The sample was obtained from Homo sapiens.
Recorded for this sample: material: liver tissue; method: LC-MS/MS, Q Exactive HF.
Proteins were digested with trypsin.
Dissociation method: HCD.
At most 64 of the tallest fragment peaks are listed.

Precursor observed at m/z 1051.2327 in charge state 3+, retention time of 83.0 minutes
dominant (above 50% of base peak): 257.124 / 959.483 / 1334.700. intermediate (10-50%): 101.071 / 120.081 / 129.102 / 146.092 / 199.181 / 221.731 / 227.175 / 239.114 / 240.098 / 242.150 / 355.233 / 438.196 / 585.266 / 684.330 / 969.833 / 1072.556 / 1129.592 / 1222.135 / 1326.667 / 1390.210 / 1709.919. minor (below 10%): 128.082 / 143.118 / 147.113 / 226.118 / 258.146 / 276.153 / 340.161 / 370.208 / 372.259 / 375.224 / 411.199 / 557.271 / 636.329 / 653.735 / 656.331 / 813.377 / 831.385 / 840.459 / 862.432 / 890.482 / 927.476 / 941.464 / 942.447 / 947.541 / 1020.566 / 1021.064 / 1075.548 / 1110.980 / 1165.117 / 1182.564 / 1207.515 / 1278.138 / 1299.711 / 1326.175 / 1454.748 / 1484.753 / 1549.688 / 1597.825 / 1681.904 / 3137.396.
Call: LIQQPQNASMFVNRPALGILPPENFVEK at M+1
Confidence: high, 90%
Modified residues: none
Monoisotopic mass: 3149.6696 Da
Backbone bonds with an ion: 14 of 27
Taxon: Homo sapiens
Observed mass: 3150.676 Da (M+1 peak)
Order taken from the database: P5-Q6, S9-M10, F11-I19, P22-E23, N24-F25
Explained peaks: 101.071 [Q immonium]; 120.081 [F immonium]; 129.102 [y1-18]; 147.113 [y1]; 199.181 [a2]; 226.118 [int. QP]; 227.175 [b2]; 242.150 [int. IQ]; 257.124 [int. QQ]; 258.146 [y2-18]; 276.153 [y2]; 340.161 [int. PQN]; 355.233 [b3]; 370.208 [int. IQQ]; 375.224 [y3]; 411.199 [int. PQNA]; 438.196 [int. PPEN]; 585.266 [int. PPENF]; 636.329 [y5]; 684.330 [int. PPENFV]; 862.432 [y7]; 941.464 [y8-18]; 942.447 [y8-17]; 959.483 [y8]; 1020.566 [y18(2+)]; 1021.064 [y18(2+) iso1]; 1072.556 [y9]; 1129.592 [y20(2+)]; 1165.117 [y21(2+)]; 1222.135 [y22(2+)]; 1326.175 [y24-17(2+)]; 1326.667 [y24-17(2+) iso1]; 1334.700 [y24(2+)]; 1390.210 [y25-17(2+)]